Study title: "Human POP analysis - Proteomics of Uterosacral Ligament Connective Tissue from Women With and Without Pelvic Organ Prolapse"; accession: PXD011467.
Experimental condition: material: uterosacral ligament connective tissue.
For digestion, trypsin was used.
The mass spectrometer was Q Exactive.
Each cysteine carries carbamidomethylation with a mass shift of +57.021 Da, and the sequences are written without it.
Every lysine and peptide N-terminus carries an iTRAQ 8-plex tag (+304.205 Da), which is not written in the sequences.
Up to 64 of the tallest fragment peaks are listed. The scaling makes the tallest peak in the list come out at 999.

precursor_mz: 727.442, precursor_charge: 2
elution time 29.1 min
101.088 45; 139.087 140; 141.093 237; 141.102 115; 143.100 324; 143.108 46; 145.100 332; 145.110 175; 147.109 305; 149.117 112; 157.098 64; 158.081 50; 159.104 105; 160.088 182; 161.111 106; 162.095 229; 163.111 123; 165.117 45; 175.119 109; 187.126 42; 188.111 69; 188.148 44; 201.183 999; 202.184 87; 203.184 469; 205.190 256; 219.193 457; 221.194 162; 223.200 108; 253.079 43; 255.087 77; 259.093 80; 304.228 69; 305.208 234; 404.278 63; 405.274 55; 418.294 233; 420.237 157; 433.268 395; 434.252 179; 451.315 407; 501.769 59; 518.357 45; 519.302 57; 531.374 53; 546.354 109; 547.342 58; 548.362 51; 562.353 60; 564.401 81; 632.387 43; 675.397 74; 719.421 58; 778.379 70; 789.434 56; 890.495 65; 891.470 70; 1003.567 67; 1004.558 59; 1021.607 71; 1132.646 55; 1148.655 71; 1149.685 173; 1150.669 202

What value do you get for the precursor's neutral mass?
1452.869 Da; that is (m/z − 1.00728) times 2.

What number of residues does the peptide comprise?
Peptide length = 7 residues.

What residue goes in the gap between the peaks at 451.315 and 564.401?
gap=113.086; residue=leucine or isoleucine (L/I); residue mass=113.084

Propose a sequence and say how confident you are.
QIENTLK (98%)

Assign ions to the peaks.
cleaved tag: 305.208
a1: 405.274
b1: 433.268
y1: 451.315
a2: 518.357
b2: 546.354
y2: 564.401
b3: 675.397
b4: 789.434
b5: 890.495
b6: 1003.567
y6: 1021.607

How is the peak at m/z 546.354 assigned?
m/z 546.354 corresponds to b2, i.e. the first 2 residues (QI), charge 1+.

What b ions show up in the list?
b1, b2, b3, b4, b5 and b6.

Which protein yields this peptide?
Laminin subunit alpha-2 (LAMA2, P24043), residues 1827 to 1833.